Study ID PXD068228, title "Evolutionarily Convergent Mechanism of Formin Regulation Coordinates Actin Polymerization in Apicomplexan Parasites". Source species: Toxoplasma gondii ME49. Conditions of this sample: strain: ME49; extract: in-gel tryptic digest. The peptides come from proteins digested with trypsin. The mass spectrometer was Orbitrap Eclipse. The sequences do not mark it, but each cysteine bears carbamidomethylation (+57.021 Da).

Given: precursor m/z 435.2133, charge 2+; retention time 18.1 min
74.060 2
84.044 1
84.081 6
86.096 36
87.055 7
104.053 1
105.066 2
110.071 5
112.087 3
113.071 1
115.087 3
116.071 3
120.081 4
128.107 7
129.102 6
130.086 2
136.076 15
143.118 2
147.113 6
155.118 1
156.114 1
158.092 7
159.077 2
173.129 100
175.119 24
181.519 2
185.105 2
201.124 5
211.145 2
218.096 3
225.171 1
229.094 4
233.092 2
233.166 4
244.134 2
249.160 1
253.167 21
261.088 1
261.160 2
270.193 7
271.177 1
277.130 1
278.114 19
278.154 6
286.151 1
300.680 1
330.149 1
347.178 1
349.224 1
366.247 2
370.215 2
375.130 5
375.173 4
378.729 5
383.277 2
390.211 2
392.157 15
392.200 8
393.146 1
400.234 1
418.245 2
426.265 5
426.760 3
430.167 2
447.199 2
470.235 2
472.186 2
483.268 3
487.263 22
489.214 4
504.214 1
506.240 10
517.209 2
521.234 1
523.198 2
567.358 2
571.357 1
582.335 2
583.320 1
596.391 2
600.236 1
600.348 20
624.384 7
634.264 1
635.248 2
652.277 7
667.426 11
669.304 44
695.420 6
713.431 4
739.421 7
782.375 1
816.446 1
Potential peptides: {"SIYNNMK": "99%"}
Error: +0.9 ppm; Intensity explained: 54%; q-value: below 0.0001; Precursor neutral mass: 868.412 Da; Order taken from the database: S1-I2
Matched peaks:
immonium K-17	84.081
immonium L/I	86.096
immonium N	87.055
immonium M	104.053
y1-18	129.102
y1-17	130.086
immonium Y	136.076
y1	147.113
a2	173.129
b2	201.124
int(NN)	229.094
int(YN)	278.114
y2	278.154
y3-17	375.173
int(YNN)	392.157
y3	392.200
y4-17	489.214
y4	506.240
int(YNNM)	523.198
y5-17	652.277
y5	669.304
Probable co-eluting peptide: IRLPSGAR (2+, m/z 435.27): y1 175.119, b2 270.193, b3 383.277, y4 390.211, y5 487.263, y6 600.348, b6 624.384, b7 695.420